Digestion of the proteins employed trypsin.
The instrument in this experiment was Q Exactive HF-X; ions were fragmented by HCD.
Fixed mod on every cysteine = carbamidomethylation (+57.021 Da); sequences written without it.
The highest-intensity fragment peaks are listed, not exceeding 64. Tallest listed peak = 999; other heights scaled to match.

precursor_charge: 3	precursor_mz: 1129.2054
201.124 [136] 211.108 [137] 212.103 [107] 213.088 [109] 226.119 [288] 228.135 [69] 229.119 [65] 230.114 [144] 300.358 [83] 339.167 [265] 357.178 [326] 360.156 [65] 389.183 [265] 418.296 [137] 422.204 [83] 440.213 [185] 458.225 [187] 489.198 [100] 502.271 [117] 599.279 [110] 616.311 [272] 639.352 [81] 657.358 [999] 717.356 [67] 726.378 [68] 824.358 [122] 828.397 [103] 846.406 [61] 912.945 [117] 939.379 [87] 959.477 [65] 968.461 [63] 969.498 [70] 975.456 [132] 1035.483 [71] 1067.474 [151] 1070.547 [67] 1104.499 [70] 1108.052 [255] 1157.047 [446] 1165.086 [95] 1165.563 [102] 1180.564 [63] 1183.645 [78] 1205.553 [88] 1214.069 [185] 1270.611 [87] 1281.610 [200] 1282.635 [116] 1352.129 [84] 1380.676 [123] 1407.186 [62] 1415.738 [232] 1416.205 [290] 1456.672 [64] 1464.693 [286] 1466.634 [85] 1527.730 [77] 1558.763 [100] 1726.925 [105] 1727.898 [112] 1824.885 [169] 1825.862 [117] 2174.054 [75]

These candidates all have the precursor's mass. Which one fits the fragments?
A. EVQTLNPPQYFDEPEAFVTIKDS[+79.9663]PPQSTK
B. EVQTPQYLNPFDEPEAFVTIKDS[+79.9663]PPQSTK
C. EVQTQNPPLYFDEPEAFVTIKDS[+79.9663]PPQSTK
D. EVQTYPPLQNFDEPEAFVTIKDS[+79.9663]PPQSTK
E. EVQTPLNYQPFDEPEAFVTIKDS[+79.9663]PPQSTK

Candidate B.

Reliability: 0.95
Assigned peaks:
657.358  y6
1157.047  y20++
357.178  b3
226.119  int. PQ
1464.693  y25++
616.311  int. PQYLN
339.167  b3-H2O
389.183  int. PQY
1108.052  y20-H3PO4++
1281.610  y11
458.225  b4
1214.069  y21++
440.213  b4-H2O
1824.885  y16
1067.474  y9
230.114  int. QT
211.108  b2-H2O
201.124  a2
1380.676  y12
824.358  y7
502.271  int. PQYL
912.945  y16++
212.103  int. NP
1726.925  y16-H3PO4
828.397  b7-H2O
489.198  int. PFDE
1165.086  y21-H3PO4++
1205.553  y21-NH3++
1270.611  y22++
939.379  y8
1352.129  y23++
639.352  y6-H2O
1183.645  y11-H3PO4
1527.730  y13
969.498  y9-H3PO4
228.135  int. VQ
726.378  y7-H3PO4
229.119  b2
959.477  b8
360.156  int. PFD
968.461  y17-H2O++
1180.564  y10
846.406  b7